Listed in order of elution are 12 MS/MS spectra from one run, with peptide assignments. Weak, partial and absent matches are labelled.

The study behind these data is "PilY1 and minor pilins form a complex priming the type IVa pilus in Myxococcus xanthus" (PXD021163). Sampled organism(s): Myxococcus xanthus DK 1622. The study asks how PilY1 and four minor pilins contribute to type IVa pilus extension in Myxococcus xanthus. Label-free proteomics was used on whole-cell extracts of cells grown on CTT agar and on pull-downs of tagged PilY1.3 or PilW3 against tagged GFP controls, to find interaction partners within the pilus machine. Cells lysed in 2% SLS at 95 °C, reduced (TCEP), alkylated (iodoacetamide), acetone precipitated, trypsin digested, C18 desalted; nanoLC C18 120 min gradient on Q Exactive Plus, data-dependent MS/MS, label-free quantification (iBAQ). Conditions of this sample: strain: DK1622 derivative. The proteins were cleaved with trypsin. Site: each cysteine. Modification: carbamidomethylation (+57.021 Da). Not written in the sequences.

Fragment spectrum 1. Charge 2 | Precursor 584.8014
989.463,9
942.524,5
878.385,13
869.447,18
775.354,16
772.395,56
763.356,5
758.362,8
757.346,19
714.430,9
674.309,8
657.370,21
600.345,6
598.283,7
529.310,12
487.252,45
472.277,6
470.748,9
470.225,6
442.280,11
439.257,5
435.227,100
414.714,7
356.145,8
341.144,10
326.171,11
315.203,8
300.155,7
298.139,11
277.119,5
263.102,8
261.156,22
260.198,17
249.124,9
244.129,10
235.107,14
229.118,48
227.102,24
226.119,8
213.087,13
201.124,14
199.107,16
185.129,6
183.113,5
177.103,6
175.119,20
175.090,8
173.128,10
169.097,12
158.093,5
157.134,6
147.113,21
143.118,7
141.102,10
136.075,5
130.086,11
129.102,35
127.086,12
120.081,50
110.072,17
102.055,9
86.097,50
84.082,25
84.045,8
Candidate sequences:
* LDAPN(deam)GASPAVR	99%
Protein: Glycerol-3-phosphate dehydrogenase (glpD, Q1CVY1)
Position in protein: 254-265
Measured neutral mass: 1167.588 Da
Peak assignments: y9²⁺ (435.227); y8 (772.395); imm L/I (86.097); b2 (229.118); y7 (657.370); y1 (175.119); y9 (869.447); a2 (201.124); b10-NH3 (878.385); y5 (529.310); y4 (442.280); internal APN(deam)G (341.144); y10²⁺ (470.748); b3 (300.155); y6 (600.345); y1-NH3 (158.093)

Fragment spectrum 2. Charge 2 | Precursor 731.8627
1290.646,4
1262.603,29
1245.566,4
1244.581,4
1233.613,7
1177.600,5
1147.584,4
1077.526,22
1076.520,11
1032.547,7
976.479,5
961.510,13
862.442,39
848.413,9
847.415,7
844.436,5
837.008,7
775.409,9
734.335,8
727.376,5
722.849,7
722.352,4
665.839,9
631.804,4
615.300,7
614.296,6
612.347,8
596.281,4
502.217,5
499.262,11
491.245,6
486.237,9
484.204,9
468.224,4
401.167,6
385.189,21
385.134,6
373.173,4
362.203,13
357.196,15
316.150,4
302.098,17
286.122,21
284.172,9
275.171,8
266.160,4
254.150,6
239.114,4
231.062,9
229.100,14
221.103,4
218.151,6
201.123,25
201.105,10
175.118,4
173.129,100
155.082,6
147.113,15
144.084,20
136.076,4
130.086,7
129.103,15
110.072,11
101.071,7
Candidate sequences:
* TVN(deam)DAVSYINTHK	99%
Protein: Acyl carrier protein (acpP, Q1D342)
Position in protein: 67-79
Measured neutral mass: 1461.711 Da
Peak assignments: a2 (173.129); y7 (862.442); y11 (1262.603); b2 (201.123); internal N(deam)DA (302.098); y1 (147.113); y1-H2O (129.103); y8 (961.510); imm H (110.072); y4 (499.262); y2 (284.172); b5-H2O (484.204); internal N(deam)D (231.062); y6 (775.409); y5 (612.347); y1-NH3 (130.086); y9 (1032.547); internal VN(deam)DA (401.167); b5 (502.217); y7-H2O (844.436); y10 (1147.584); internal TH-H2O (221.103); imm Y (136.076); internal DAVS (373.173); y11²⁺ (631.804); b3 (316.150); y11-H2O (1244.581); y2-H2O (266.160); y11-NH3 (1245.566); internal TH (239.114)

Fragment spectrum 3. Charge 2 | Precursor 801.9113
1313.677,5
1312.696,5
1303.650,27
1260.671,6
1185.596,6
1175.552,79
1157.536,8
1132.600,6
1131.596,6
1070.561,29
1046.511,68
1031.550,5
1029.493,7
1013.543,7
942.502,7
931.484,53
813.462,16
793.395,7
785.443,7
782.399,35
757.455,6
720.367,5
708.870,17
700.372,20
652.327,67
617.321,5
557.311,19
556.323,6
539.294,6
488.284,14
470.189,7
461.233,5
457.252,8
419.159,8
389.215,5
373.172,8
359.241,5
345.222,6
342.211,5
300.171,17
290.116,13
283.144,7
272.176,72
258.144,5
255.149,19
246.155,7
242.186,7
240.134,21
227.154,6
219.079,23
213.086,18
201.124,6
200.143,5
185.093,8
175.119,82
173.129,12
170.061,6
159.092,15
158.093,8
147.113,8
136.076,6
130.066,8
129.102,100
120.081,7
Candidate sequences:
* WLKEN(deam)SNLEVVDR	98%
Protein: Uncharacterized protein (MXAN_5881, Q1D005)
Position in protein: 35-47
Measured neutral mass: 1601.808 Da
Peak assignments: y1 (175.119); y10 (1175.552); a2 (272.176); y9 (1046.511); y11²⁺ (652.327); y8 (931.484); y11 (1303.650); internal KE-H2O (240.134); b4 (557.311); b2 (300.171); y12²⁺ (708.870); imm W (159.092); y4 (488.284); y10-H2O (1157.536); internal KEN(deam) (373.172); y1-NH3 (158.093); parent-NH3²⁺ (793.395); internal LK (242.186); y9-NH3 (1029.493); b4-H2O (539.294); internal KE (258.144); b11 (1313.677); y5 (617.321); y3 (389.215)

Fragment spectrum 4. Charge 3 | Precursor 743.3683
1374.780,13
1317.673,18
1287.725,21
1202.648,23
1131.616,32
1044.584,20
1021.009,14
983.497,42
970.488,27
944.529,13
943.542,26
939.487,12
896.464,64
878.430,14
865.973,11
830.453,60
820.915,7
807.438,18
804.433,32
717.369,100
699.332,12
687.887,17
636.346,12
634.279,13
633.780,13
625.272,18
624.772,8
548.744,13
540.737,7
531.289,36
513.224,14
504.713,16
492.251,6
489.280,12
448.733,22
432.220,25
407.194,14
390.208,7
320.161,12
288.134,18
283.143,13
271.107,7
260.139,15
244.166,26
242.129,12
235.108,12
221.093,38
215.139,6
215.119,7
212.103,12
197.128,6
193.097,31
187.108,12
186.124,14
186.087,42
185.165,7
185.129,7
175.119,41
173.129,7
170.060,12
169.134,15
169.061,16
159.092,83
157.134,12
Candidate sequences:
* WTGKN(deam)GQHDASTLIWVQER selected as M+1	70%
* WTGKNGQ(deam)HDASTLIWVQER selected as M+1	20%
Protein: Lipoprotein (MXAN_2710, Q1D8U6)
Position in protein: 371-389
Measured neutral mass: 2227.083 Da (M+1 peak)
Peak assignments under the best match: y5 (717.369); imm W (159.092); y6 (830.453); internal GQ (186.087); y1 (175.119); y4 (531.289); y9 (1131.616); y17²⁺ (970.488); y7 (943.542); y3 (432.220); y10 (1202.648); y8 (1044.584); y11 (1317.673); b2 (288.134); b9-NH3²⁺ (504.713); a2 (260.139); b9²⁺ (513.224); internal GK (186.124); y18²⁺ (1021.009); b12-H2O²⁺+i (634.279); b10²⁺ (548.744); b12-H2O²⁺ (633.780); b13²⁺ (699.332); internal TL-H2O (197.128); internal TL (215.139)

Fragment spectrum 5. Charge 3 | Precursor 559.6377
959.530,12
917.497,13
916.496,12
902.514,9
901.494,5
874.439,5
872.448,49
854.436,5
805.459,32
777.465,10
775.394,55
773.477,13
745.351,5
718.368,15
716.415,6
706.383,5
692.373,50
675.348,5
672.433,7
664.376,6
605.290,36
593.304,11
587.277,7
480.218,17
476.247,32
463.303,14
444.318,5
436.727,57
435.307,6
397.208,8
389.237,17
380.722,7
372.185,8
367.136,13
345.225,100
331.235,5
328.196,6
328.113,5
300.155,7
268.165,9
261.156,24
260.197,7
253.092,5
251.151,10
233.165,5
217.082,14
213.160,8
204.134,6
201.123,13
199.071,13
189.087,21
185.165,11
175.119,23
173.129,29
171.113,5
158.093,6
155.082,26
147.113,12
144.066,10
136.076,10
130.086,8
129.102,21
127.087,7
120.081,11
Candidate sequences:
* VLLHNN(deam)LPGLESQGGK	65%
* VLLHN(deam)NLPGLESQGGK	30%
These differ only in where the modification sits.
Protein: Transcription factor zinc-finger domain-containing protein (MXAN_4910, Q1D2Q6)
Position in protein: 39-54
Measured neutral mass: 1675.891 Da
Peak assignments under the best match: y9²⁺ (436.727); y8 (775.394); b6 (692.373); y9 (872.448); y6 (605.290); y5 (476.247); b7 (805.459); internal PG (155.082); y3 (261.156); y1-H2O (129.102); internal ES-CO (189.087); internal LHNN(deam) (480.218); y7 (718.368); b4 (463.303); internal ES (217.082); internal ES-H2O (199.071); internal HNN(deam) (367.136); b9 (959.530); y1 (147.113); a2 (185.165); internal LH (251.151); a7 (777.465); b8 (902.514); internal LPG (268.165); y1-NH3 (130.086); y4-NH3 (372.185); b2 (213.160); internal PGLE (397.208); internal GLE (300.155); y6-H2O (587.277); internal PG-CO (127.087); y2 (204.134); a6 (664.376); a4 (435.307); internal GL (171.113); y9-H2O (854.436); b6-NH3 (675.348)

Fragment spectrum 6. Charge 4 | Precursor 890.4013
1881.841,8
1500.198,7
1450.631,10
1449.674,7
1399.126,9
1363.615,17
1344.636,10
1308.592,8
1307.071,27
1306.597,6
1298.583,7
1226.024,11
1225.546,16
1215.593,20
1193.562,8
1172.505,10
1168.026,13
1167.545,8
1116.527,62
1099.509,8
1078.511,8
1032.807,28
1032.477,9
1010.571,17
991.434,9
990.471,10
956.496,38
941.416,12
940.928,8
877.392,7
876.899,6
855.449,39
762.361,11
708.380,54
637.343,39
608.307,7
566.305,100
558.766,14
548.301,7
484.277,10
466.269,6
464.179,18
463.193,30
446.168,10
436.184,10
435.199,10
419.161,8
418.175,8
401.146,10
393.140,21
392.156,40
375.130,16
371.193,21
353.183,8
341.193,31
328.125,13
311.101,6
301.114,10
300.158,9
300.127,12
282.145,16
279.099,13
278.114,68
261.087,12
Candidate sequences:
* YNNAPTTALYDCRPYAGGNN(deam)EVCTFAAPQHGK	50%
* YNNAPTTALYDCRPYAGGN(deam)NEVCTFAAPQHGK	45%
These differ only in where the modification sits.
Protein: Matrix-associated zinc metalloprotease FibA (fibA, Q1CZD2)
Position in protein: 576-607
Measured neutral mass: 3557.576 Da
Peak assignments under the best match: y5 (566.305); b2 (278.114); y10 (1116.527); y7 (708.380); b3 (392.156); y6 (637.343); y8 (855.449); y9 (956.496); y3 (341.193); b4 (463.193); y28³⁺ (1032.807); y23²⁺ (1307.071); internal APTT (371.193); y11 (1215.593); y24²⁺ (1363.615); b3-NH3 (375.130); y22²⁺ (1225.546); internal PTT-H2O (282.145); y10²⁺ (558.766); y21²⁺ (1168.026); internal YD (279.099); b2-NH3 (261.087); b21²⁺ (1172.505); internal PTTAL (484.277); b4-NH3 (446.168); a4 (435.199); y12 (1344.636); y25²⁺ (1399.126); internal PTT (300.158); y10-NH3 (1099.509); y26²⁺ (1449.674); y27²⁺ (1500.198); y11²⁺ (608.307)

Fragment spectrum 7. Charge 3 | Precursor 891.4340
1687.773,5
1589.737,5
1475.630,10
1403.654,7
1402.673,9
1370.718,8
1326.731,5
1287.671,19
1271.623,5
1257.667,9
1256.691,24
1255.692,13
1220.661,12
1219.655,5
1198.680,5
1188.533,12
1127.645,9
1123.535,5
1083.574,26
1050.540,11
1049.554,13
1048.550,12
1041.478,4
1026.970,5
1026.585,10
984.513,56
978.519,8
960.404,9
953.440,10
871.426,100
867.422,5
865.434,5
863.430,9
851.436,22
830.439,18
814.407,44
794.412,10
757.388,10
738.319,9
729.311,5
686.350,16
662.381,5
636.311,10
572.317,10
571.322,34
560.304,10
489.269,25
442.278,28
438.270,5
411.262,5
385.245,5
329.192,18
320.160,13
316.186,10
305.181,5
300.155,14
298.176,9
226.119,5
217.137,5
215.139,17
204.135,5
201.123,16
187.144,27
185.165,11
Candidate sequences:
* DKN(deam)GETWQGEESLLVIGGADEPVAR selected as M+1	85%
* DKNGETWQ(deam)GEESLLVIGGADEPVAR selected as M+1	5%
Protein: Alpha-2-macroglobulin (MXAN_0585, Q1DES0)
Position in protein: 640-664
Measured neutral mass: 2671.280 Da (M+1 peak)
Peak assignments under the best match: y9 (871.426); y10 (984.513); y8 (814.407); y5 (571.322); y4 (442.278); y11 (1083.574); internal SL (201.123); y6 (686.350); b13 (1475.630); y7 (757.388); b8 (960.404); b13²⁺ (738.319); b2-H2O (226.119); b15 (1687.773); b13-H2O²⁺ (729.311)

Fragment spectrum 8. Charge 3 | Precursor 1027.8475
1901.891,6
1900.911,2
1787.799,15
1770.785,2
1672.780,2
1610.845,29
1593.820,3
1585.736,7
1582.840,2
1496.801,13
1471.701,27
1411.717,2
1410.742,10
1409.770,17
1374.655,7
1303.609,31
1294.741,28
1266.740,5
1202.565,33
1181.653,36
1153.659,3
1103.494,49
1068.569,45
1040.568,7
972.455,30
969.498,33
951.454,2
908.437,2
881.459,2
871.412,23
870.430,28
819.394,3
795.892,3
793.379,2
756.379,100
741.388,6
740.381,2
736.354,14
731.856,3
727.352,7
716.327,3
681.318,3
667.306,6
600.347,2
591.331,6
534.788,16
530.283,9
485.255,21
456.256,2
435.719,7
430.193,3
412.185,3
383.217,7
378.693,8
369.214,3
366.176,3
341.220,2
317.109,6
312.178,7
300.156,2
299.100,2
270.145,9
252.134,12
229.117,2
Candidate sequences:
* ALRDEGVEVVLLN(deam)SNPATVMTDPEFAHR	99%
Protein: Carbamoyl phosphate synthase large chain (carB, Q1D6Y8)
Position in protein: 36-63
Measured neutral mass: 3080.521 Da
Peak assignments: y6 (756.379); y9 (1103.494); b10 (1068.569); b11 (1181.653); b9 (969.498); y10 (1202.565); y11 (1303.609); y8 (972.455); b15 (1610.845); b12 (1294.741); b8 (870.430); y13 (1471.701); y7 (871.412); b9²⁺ (485.255); b13 (1409.770); b10²⁺ (534.788); y16 (1787.799); y13²⁺ (736.354); b14 (1496.801); internal PAT-H2O (252.134); internal PAT (270.145); y4 (530.283); y6²⁺ (378.693); b8²⁺ (435.719); y14 (1585.736); y12 (1374.655); y13-H2O²⁺ (727.352); a10 (1040.568); y3 (383.217); y2 (312.178); b11²⁺ (591.331); b7 (741.388); internal N(deam)SN (317.109); a12 (1266.740); a11 (1153.659); internal PATV (369.214); b15-NH3 (1593.820); internal LN(deam)SN (430.193); b4 (456.256); a15 (1582.840); y15 (1672.780); internal N(deam)SN-H2O (299.100); y14²⁺ (793.379); y17 (1900.911); b17-NH3²⁺ (881.459); b14-NH3²⁺ (740.381); internal VE (229.117); y16-NH3 (1770.785)

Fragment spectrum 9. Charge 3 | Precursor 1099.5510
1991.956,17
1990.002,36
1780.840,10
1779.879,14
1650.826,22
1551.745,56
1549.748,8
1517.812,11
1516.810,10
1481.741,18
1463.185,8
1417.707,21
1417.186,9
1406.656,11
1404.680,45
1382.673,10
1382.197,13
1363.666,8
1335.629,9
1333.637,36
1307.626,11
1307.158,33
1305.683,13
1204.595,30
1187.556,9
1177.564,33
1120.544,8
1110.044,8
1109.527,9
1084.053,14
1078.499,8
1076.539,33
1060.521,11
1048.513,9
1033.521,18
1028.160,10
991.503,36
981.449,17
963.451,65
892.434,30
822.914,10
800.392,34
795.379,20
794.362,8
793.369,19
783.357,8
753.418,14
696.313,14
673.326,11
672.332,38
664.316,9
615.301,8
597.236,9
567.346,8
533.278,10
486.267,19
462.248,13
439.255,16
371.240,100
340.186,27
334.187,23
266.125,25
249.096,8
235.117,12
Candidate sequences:
* VPHQAMEVVGEKPLEVFAEQLYQGEDPVR selected as M+2	99%
Protein: arsenite-transporting ATPase (MXAN_4294, Q1D4F4)
Position in protein: 276-304
Measured neutral mass: 3295.631 Da (M+2 peak)
Peak assignments: y3 (371.240); y8 (963.451); y13 (1551.745); y12 (1404.680); y6 (672.332); y11 (1333.637); b9 (991.503); y17 (1990.002); y7 (800.392); b11 (1177.564); y23-H2O²⁺ (1307.158); y9 (1076.539); y10 (1204.595); b8 (892.434); internal PLE (340.186); internal HQ (266.125); b3 (334.187); y14 (1650.826); b7 (793.369); y4 (486.267); internal PLEV (439.255); y15 (1779.879); b12 (1305.683); b4 (462.248); internal PH (235.117); b5 (533.278); b15²⁺ (822.914); y25²⁺ (1417.186); b6 (664.316); b10 (1048.513); y10-NH3 (1187.556); y7-NH3 (783.357); y27²⁺ (1549.748); y5 (615.301); b20²⁺ (1110.044)

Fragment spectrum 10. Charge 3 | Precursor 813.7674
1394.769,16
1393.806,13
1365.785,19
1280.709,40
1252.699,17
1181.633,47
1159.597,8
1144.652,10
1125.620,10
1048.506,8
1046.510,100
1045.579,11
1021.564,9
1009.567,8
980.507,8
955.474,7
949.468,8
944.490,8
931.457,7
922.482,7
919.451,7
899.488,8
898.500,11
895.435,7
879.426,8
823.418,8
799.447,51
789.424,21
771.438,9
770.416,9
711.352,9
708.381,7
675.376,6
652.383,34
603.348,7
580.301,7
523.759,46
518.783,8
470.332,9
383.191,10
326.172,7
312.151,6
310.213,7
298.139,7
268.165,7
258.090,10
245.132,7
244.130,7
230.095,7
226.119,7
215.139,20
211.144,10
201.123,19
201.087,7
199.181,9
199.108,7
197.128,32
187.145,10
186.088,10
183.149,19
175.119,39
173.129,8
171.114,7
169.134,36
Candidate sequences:
* RGIPVEFPLN(deam)GVIPCWTQGVAK	90%
Protein: Peptidyl-prolyl cis-trans isomerase (MXAN_3584, Q1D6E9)
Position in protein: 180-201
Measured neutral mass: 2438.280 Da
Peak assignments: y9 (1046.510); b7 (799.447); b11 (1181.633); y9²⁺ (523.759); b12 (1280.709); internal PV-CO (169.134); b6 (652.383); internal PV (197.128); y7 (789.424); internal IP-CO (183.149); y2-NH3 (201.123); a12 (1252.699); internal QG (186.088); internal PC (258.090); internal IP (211.144); internal PLN(deam)G (383.191); y8 (949.468); y10 (1159.597); internal PVE (326.172); y6 (603.348); internal IPV (310.213); y8-H2O (931.457); y10²⁺ (580.301); internal GI (171.114); internal PC-CO (230.095); internal GIP (268.165)

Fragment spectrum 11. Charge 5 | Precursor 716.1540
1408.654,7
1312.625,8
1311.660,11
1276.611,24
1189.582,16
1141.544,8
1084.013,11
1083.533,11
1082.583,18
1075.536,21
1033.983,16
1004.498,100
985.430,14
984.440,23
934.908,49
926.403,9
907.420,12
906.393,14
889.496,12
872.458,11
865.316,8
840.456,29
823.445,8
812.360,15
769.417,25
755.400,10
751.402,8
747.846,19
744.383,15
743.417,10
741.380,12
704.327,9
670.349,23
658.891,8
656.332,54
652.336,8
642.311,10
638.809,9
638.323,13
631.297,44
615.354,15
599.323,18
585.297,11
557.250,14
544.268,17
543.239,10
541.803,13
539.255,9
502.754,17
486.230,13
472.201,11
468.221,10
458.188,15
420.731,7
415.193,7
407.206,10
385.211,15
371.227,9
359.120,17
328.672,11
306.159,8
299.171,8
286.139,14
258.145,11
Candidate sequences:
* AVSAGAQAIALGDADVVVVGGMESMSNAPYISHTMR selected as M+1	99%
Protein: acetyl-CoA C-acetyltransferase (MXAN_3791, Q1D5V0)
Position in protein: 95-130
Measured neutral mass: 3575.734 Da (M+1 peak)
Peak assignments: y8 (1004.498); b8 (656.332); y17²⁺ (934.908); y5 (631.297); b10 (840.456); b9 (769.417); y11 (1276.611); y18²⁺ (984.440); y9 (1075.536); y13²⁺ (747.846); y8²⁺ (502.754); y4 (544.268); internal GDAD (359.120); y19²⁺ (1033.983); y10 (1189.582); y14²⁺ (812.360); y6 (744.383); internal ADVV (385.211); internal LGD (286.139); y16²⁺ (906.393); b8-H2O (638.323); b15 (1311.660); b7 (585.297); b3 (258.145); y3 (407.206); y12²⁺ (704.327); y11²⁺ (638.809); y17-NH3²⁺ (926.403); b9-H2O (751.402); y2 (306.159)

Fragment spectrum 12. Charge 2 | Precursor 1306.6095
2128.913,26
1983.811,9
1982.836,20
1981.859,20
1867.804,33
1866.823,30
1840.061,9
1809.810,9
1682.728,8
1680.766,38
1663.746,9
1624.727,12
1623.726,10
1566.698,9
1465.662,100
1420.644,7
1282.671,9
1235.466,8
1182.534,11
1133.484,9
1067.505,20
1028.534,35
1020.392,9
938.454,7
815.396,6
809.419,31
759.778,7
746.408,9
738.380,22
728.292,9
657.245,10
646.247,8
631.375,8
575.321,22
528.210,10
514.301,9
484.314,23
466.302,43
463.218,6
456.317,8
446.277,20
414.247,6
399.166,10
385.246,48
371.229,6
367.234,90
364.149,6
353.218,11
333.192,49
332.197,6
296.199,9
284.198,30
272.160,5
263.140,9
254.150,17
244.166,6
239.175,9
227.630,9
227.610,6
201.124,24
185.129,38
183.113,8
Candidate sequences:
* LAVTVFN(deam)GEGGTPWDEEAYELWK	90%
Protein: Alanine--tRNA ligase (alaS, Q1D084)
Position in protein: 128-150
Measured neutral mass: 2611.204 Da
Peak assignments: y11 (1465.662); b4-H2O (367.234); y2 (333.192); b4 (385.246); b5-H2O (466.302); b2 (185.129); y14 (1680.766); y6 (809.419); y16 (1866.823); b3 (284.198); y18 (2128.913); internal VT (201.124); b5 (484.314); y5 (738.380); y4 (575.321); y3 (446.277); y8 (1067.505); y17 (1981.859); internal AVT-H2O (254.150); y13+i (1624.727); y9 (1182.534); internal PWD (399.166); internal PWDE (528.210); y13 (1623.726); y12 (1566.698); y15 (1809.810); internal PWDEEA (728.292); y14-NH3 (1663.746); b7 (746.408); internal VT-H2O (183.113); b6 (631.375); a5 (456.317); y7 (938.454); internal TVFN(deam) (463.218); internal EAY (364.149); internal AVTV (371.229); internal AVT (272.160)